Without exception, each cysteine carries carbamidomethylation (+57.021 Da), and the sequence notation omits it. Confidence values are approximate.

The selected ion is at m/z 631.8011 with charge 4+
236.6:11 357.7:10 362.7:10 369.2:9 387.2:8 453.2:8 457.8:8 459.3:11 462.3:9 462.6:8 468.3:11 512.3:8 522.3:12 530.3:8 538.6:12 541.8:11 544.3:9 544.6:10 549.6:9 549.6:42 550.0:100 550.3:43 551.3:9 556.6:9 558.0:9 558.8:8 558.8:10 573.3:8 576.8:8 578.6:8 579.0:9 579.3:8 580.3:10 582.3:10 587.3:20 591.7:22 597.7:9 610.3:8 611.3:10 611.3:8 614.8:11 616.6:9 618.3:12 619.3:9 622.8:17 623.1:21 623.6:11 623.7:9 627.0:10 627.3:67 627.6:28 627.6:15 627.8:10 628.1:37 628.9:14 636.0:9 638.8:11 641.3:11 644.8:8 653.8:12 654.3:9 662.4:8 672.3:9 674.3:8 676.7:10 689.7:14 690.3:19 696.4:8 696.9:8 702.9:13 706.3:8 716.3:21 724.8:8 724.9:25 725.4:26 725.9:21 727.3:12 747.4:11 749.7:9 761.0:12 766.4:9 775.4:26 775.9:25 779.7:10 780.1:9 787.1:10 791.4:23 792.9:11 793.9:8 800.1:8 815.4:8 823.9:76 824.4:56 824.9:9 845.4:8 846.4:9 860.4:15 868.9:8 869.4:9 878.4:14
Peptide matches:
#1 GMGSKSAATSPTGSSHGTPTHQSKPQ - very strong
Modifications: none; Chemical formula: C102H166N34O39S; Calculated monoisotopic mass: 2523.1772 Da; Precursor error: -0.8 ppm; Source protein: Auxilin (DNAJC6, O75061); Termini: one end was not made by the enzyme
Interpreted peaks: 550.0 y16^3, 823.9 y16^2, 627.3 parent-18^4, 775.4 y15^2, 724.9 y14^2, 791.4 b9, 587.3 y5, 690.3 b8, 860.4 b10-18, 878.4 b10, 459.3 y4, 654.3 b15^2, 672.3 b8-18, 706.3 y6-18, 530.3 b6-18, 662.4 a8, 696.4 y13^2

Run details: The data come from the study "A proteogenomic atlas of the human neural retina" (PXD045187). This sample is of Homo sapiens origin. Sample conditions: material: neural retina; clinical group: healthy (no visual impairment). The proteins underwent chymotrypsin digestion. Data were collected on timsTOF Pro 2. Expect fragment mass errors of up to 0.5 m/z.